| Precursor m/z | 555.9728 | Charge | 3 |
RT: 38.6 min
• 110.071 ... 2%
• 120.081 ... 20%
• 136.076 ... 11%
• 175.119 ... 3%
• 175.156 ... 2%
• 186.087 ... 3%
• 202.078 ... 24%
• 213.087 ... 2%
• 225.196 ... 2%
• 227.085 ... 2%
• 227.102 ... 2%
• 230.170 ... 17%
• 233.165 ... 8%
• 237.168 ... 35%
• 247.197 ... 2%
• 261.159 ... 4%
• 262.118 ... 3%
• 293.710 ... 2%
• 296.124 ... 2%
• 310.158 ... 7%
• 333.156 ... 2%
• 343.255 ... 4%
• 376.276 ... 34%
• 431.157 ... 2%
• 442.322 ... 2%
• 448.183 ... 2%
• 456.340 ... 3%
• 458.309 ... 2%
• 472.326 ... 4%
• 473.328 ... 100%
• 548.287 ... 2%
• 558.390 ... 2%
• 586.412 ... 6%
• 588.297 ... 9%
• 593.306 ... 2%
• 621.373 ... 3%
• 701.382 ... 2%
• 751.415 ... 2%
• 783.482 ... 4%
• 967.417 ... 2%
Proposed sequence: LFFNADSDGILPK(tmt)
Conf.: near certain
Mods: a TMT 6/10/11-plex tag on K13
Formula: C75[13C]4H121N16[15N]O22
Calculated monoisotopic mass: 1664.8977 Da
Intensity explained: 71%
Backbone bonds with an ion: 6 of 12
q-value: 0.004
Measured neutral mass: 1664.897 Da
Order taken from the database: L1-F2, F3-A5, D6-G9
Labelled peaks: y2 (473.328) | y2^2 (237.168) | y1 (376.276) | imm(F) (120.081) | intact tag (230.170) | a2 (233.165) | y3 (586.412) | b2 (261.159) | int. FN (262.118) | int. NA (186.087) | int. FNA (333.156) | b5 (593.306) | int. FNAD (448.183) | b9 (967.417) | y3^2 (293.710)

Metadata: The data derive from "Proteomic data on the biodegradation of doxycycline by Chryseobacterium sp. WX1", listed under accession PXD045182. The sample comes from Chryseobacterium sp. P567. Sample conditions: strain: WX1; material: cells; time: 24 h; medium: doxycycline degradation medium. Protein cleavage by trypsin. For these measurements the instrument was Orbitrap Exploris 480 and fragmentation was done by HCD.